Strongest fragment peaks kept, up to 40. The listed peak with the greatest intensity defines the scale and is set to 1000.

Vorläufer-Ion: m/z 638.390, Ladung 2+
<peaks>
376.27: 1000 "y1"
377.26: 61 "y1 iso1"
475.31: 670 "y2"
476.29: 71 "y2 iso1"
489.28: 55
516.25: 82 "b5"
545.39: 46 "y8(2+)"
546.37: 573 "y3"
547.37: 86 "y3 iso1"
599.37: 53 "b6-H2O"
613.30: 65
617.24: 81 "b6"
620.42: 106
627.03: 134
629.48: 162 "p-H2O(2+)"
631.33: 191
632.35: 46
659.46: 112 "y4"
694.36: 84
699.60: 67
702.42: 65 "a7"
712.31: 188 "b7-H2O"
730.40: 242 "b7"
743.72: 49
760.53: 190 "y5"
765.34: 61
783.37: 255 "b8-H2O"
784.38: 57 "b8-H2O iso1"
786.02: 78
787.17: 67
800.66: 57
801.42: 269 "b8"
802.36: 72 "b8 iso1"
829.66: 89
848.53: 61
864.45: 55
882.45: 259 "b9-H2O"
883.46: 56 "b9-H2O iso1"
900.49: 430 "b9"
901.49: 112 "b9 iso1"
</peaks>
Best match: VSTEVTLAVK[TMT6plex] [0.99]
Chemical formula: C54[13C]4H103N12[15N]O18; Calculated monoisotopic mass: 1274.7649 Da; Share of listed intensity explained: 80%; Cleavages seen: 6 of 9; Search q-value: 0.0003; Precursor neutral mass: 1274.765 Da; Order not fixed by the main ion series: V1-S2, T3-V5

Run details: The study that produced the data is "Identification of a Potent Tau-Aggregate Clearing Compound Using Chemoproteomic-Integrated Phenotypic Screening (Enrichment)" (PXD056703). Derived from Homo sapiens. Sample conditions: strain: SH-SY5Y; material: cell lysate; extract: streptavidin enrichment of probe-labelled proteins. Digest: trypsin. Instrument: Orbitrap Fusion Lumos (fragmentation by CID). Fragment masses are of low resolution, good to about 0.5 m/z.